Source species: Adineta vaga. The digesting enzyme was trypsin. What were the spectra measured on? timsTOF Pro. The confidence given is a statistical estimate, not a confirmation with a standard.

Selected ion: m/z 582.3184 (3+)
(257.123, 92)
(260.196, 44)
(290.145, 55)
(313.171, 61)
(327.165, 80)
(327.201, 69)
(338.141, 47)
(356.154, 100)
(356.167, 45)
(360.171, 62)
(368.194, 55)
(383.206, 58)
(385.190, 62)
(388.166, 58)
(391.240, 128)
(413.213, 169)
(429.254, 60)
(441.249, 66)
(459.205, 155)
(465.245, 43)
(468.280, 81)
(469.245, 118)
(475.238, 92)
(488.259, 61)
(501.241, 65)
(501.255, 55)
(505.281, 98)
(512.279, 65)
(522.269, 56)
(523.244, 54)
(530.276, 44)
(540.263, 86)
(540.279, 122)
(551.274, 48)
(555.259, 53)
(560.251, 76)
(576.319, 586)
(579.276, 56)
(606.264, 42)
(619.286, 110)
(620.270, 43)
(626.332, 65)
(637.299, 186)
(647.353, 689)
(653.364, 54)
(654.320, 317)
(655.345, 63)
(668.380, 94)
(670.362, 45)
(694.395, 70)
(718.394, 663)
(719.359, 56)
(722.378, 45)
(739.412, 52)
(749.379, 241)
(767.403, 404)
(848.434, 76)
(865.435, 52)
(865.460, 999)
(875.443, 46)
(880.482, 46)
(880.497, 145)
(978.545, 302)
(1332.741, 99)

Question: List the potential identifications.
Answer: NIANPSGILFAAANMLK (almost certain, 99%)

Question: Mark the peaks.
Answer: 260.196 [y_2 +LK], 391.240 [y_3 +M], 505.281 [y_4 +N], 576.319 [y_5 +A], 647.353 [y_6 +A], 718.394 [y_7 +A], 865.460 [y_8 +F], 978.545 [y_9 +L], 1332.741 [y_13], 413.213 [b_4], 654.320 [b_7 +PSG], 767.403 [b_8 +I], 880.482 [b_9 +L], 488.259 [y_4-NH3], 848.434 [y_8-NH3], 637.299 [b_7-NH3], 739.412 [a_8], 257.123 [AAN internal], 356.154 [NPSG internal], 388.166 [AANM internal], 468.280 [PSGIL internal]

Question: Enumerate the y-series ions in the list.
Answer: y2, y3, y4, y5, y6, y7, y8, y9 and y13.